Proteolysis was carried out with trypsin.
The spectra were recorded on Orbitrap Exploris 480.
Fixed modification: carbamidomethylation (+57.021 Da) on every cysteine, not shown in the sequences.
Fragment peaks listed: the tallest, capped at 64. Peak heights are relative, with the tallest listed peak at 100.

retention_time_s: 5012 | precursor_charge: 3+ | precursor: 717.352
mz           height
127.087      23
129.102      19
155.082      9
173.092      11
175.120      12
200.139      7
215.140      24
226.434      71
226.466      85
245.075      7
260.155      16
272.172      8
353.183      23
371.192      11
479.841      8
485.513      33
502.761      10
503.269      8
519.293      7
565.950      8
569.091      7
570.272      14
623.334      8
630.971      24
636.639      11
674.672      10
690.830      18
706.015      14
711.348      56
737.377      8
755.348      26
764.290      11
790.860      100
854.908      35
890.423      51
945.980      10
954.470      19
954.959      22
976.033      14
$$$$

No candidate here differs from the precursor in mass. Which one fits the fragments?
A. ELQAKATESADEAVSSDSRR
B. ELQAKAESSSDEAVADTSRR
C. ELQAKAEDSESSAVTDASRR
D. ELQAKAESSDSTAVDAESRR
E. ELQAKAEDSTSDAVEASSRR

The peptide is ELQAKAESSSDEAVADTSRR (B).

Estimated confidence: almost certain, 99%
Interpreted peaks: 175.120: y1; 519.293: y4; 260.155: y4^2; 353.183: y6^2; 502.761: y9^2; 690.830: y13^2; 755.348: y14^2; 790.860: y15^2; 854.908: y16^2; 890.423: y17^2; 954.470: y18^2; 636.639: y18^3; 371.192: b3; 215.140: a2; 711.348: prec-18^3; 200.139: int AK